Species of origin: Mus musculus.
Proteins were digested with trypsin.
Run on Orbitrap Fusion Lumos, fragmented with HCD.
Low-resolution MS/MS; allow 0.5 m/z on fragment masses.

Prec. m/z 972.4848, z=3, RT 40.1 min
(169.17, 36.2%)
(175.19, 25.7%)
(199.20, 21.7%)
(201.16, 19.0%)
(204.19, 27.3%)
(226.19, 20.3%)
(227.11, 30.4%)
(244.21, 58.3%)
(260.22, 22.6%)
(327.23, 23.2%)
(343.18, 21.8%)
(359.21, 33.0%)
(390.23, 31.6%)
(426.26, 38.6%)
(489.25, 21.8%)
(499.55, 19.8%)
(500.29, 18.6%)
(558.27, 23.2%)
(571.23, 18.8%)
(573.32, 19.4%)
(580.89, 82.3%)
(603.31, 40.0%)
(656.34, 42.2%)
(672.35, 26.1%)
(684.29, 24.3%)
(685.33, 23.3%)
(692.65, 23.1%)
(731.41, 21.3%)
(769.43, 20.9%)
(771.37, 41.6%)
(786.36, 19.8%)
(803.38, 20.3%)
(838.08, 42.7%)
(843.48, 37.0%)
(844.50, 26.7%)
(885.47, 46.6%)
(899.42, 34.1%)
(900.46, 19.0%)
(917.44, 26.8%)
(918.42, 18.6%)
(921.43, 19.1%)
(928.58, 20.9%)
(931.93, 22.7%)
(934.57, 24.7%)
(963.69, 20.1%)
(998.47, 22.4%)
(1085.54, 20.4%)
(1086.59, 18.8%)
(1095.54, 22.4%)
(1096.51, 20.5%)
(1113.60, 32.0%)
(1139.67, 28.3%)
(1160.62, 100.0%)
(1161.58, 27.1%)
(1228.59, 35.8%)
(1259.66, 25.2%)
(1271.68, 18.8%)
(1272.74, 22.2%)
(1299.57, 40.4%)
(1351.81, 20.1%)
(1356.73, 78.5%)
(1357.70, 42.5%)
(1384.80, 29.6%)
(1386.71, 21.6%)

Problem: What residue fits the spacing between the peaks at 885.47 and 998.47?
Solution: They sit 113.00 apart, and that matches leucine or isoleucine (L/I) (residue mass 113.08).

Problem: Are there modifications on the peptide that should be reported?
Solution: No.

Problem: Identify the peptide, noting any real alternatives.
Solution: PTGAVTEDNIDDAFLPVPEYVNQSVPK, probability 0.99

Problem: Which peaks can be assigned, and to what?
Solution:
ion	m/z
b(2)	199.20
y(2)-H2O	226.19
y(2)-NH3	227.11
y(2)	244.21
b(4)	327.23
y(3)	343.18
b(5)	426.26
y(5)	558.27
y(10)^2	580.89
b(7)	656.34
y(6)	672.35
b(8) or y(7)	771.37
b(9)	885.47
y(8)	934.57
b(10)	998.47
a(11)	1085.54
b(11)-H2O	1095.54
b(11) or b(21)-H2O^2	1113.60
y(10)	1160.62
y(10) iso1	1161.58
b(12)	1228.59
y(11)	1259.66
b(13)	1299.57
y(12)	1356.73
y(12) iso1	1357.70

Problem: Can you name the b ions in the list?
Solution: b2, b4, b5, b7, b9, b10, b12 and b13.